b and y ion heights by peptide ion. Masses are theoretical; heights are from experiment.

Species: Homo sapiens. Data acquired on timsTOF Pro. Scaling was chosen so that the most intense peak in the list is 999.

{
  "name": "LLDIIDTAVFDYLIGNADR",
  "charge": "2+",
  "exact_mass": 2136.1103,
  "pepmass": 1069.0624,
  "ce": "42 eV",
  "mz_array": [455.286,532.247,568.370,683.397,1036.506,1183.574],
  "intensity_array": [826,805,999,805,601,367],
  "ion": ["b4","y5","b5","b6","y9","y10"]
}

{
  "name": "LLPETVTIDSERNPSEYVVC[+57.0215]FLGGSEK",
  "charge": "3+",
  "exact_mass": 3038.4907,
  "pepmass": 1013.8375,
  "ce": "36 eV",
  "mz_array": [420.209,477.230,554.318,590.314,653.387,737.383,786.374,867.519,891.449,897.413,972.981,982.546,996.482,1069.578,1095.550,1143.539,1194.063,1243.597,1294.121,1407.169],
  "intensity_array": [871,666,343,440,338,353,548,61,774,999,604,210,389,451,559,343,266,328,492,481],
  "ion": ["y4","y5","b5","y6","b6","y7","y14++","b8","b16++","y8","b17++","b9","y9","b10","y10","y20++","y21++","y22++","y23++","y25++"]
}

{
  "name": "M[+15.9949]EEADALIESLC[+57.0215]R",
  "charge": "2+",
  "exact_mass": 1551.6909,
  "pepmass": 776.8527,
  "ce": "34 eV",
  "mz_array": [277.085,335.150,406.128,448.234,477.165,535.266,592.192,663.229,664.308,776.313,777.392,889.397,890.476,961.514,1018.440,1076.541,1147.578,1276.620],
  "intensity_array": [360,353,935,75,237,706,619,999,567,458,432,413,390,530,176,402,169,233],
  "ion": ["b2","y2","b3","y3","b4","y4","b5","b6","y5","b7","y6","b8","y7","y8","b9","y9","y10","y11"]
}

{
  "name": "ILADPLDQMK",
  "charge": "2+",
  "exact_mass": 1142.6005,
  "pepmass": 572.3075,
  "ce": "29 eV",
  "mz_array": [278.153,510.292,634.323,731.376,738.403,846.403,866.462,997.502],
  "intensity_array": [441,386,999,397,146,370,199,265],
  "ion": ["y2","b5","y5","y6","b7","y7","b8","b9"]
}

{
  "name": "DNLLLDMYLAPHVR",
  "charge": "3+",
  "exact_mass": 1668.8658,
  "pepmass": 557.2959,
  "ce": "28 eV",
  "mz_array": [230.077,343.161,411.246,456.245,493.766,508.299,551.279,579.336,692.420,855.484],
  "intensity_array": [999,806,724,798,962,825,715,843,578,312],
  "ion": ["b2","b3","y3","b4","y8++","y4","y9++","y5","y6","y7"]
}

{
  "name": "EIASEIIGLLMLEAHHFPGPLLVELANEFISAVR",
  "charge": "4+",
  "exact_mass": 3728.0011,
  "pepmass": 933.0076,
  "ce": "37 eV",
  "mz_array": [243.134,432.257,530.246,545.341,560.311,643.330,674.367,692.409,821.452,926.519,935.495,1006.532,1039.603,1119.616,1248.658],
  "intensity_array": [401,345,254,999,877,249,583,695,101,198,512,51,228,416,238],
  "ion": ["b2","y4","b5","y5","y10++","b6","y12++","y6","y7","b9","y8","y9","b10","y10","y11"]
}

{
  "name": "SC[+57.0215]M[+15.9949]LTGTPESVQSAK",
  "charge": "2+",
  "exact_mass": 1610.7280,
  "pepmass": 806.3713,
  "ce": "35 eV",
  "mz_array": [248.070,305.182,395.105,433.241,508.189,532.309,609.237,619.341,666.259,748.384,767.306,845.436,946.484,993.402,1003.505,1080.434,1104.553,1179.502,1217.637,1307.561,1364.673,1465.630],
  "intensity_array": [206,147,469,177,300,163,346,147,95,190,398,999,121,132,525,81,142,111,251,66,92,56],
  "ion": ["b2","y3","b3","y4","b4","y5","b5","y6","b6","y7","b7","y8","y9","b9","y10","b10","y11","b11","y12","b12","y13","b14"]
}

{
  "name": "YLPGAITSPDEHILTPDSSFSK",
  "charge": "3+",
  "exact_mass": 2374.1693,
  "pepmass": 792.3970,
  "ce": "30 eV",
  "mz_array": [277.155,431.229,502.266,615.350,616.320,716.398,767.357,830.397,868.405,880.921,937.463,954.473,981.489,1001.492,1050.018],
  "intensity_array": [526,660,397,427,724,637,53,689,579,999,123,275,315,614,362],
  "ion": ["b2","b4","b5","b6","y11++","b7","y7","y15++","y8","y16++","y17++","b18++","y9","y19++","y20++"]
}

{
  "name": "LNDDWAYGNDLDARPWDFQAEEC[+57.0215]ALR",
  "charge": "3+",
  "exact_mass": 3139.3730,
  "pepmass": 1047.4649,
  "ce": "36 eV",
  "mz_array": [359.240,644.267,715.305,761.343,810.358,839.394,874.912,878.368,976.452,1046.481,1049.432,1132.013,1164.459,1213.545,1342.103,1424.626,1457.130],
  "intensity_array": [484,468,593,382,437,523,281,999,273,780,960,578,211,960,734,851,437],
  "ion": ["y3","b5","b6","y12++","b14++","y13++","y14++","b7","y8","y17++","b9","y19++","b10","y20++","y22++","y11","y24++"]
}